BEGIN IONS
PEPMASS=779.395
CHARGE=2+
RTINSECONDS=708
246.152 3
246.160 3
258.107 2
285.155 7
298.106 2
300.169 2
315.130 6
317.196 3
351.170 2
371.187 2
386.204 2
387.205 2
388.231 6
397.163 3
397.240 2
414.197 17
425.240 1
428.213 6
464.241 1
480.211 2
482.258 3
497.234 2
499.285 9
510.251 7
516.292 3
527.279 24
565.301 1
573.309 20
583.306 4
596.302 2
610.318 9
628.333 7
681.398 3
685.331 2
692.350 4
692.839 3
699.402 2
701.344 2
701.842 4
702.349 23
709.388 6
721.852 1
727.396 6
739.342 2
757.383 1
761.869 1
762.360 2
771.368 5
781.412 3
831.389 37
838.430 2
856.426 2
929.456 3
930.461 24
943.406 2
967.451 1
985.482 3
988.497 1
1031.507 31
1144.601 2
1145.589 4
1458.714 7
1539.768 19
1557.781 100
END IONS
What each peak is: 246.160 y2, 317.196 y3, 388.231 y4, 516.292 y5, 573.309 y6, 702.349 y7, 831.389 y8, 930.461 y9, 1031.507 y10, 1144.601 y11, 701.344 y13^2, 1458.714 y14, 285.155 b3, 414.197 b4, 527.279 b5, 628.333 b6, 727.396 b7, 856.426 b8, 985.482 b9, 300.169 y3-NH3, 685.331 y7-NH3, 692.350 y13-H2O^2, 692.839 y13-NH3^2, 510.251 b5-NH3, 610.318 b6-H2O, 709.388 b7-H2O, 838.430 b8-H2O, 386.204 a4, 499.285 a5, 699.402 a7, 1557.781 parent, 258.107 int(QE), 315.130 int(GQE), 428.213 int(GQEL)
Candidates:
#1 VGQELTVEEGQAAAR [99%]
Monoisotopic mass: 1556.7794 Da
Explained intensity: 82%
Source protein: Endoribonuclease L-PSP (Amuc_1705, B2UMG7)
Protein's organism: Akkermansia muciniphila
Neutral mass: 1556.775 Da
Residues the ladder does not order: A14-R15

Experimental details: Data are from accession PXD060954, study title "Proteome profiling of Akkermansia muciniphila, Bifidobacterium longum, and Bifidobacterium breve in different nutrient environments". Sample from Akkermansia muciniphila ATCC BAA-835. Sample details: strain: ATCC BAA-835; treatment: monoculture; medium: BHI base medium; material: cell pellet; time: 24 h. Proteins were cut into peptides with trypsin. MS used: timsTOF Pro.